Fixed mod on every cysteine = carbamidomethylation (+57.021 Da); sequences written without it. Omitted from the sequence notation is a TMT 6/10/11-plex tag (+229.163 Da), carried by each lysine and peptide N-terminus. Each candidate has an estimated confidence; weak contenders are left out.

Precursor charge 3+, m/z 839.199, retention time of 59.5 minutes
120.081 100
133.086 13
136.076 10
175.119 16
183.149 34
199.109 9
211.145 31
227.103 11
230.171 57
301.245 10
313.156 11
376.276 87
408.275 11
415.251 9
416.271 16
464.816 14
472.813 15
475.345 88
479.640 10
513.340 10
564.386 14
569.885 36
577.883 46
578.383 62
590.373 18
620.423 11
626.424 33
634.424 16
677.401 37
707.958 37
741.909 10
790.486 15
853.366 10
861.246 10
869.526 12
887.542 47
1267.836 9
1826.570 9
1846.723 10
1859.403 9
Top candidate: VKELP(+15.99)LIFITPLSDVK (tentative)
Observed mass: 2514.575 Da
Peak annotations:
- y1, 376.276
- y2, 475.345
- y3, 590.373
- y4, 677.401
- y5, 790.486
- y6, 887.542
- b3++, 408.275
- b4++, 464.816
- b6++, 577.883
- b7, 1267.836
- b7++, 634.424
- b8++, 707.958
- y6-H2O, 869.526
- a1, 301.245
- int PL-CO, 183.149
- int TP, 199.109
- int PL, 211.145
- F immonium, 120.081
- cleaved tag, 230.171
- b6++ isotope, 578.383

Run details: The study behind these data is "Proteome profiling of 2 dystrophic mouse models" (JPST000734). The sample was taken from Mus musculus. Experimental condition: strain: C57BL/6 background; material: tibialis anterior muscle; health: mixed: healthy and Duchenne muscular dystrophy models; time: 80 weeks of age; multiplexed genotypes: wild type, mdx, mdx52 (3 mice each); fraction: IEF fraction 72. Peptides were produced with trypsin as the protease. Instrument used: Q Exactive. Fragmentation used: HCD.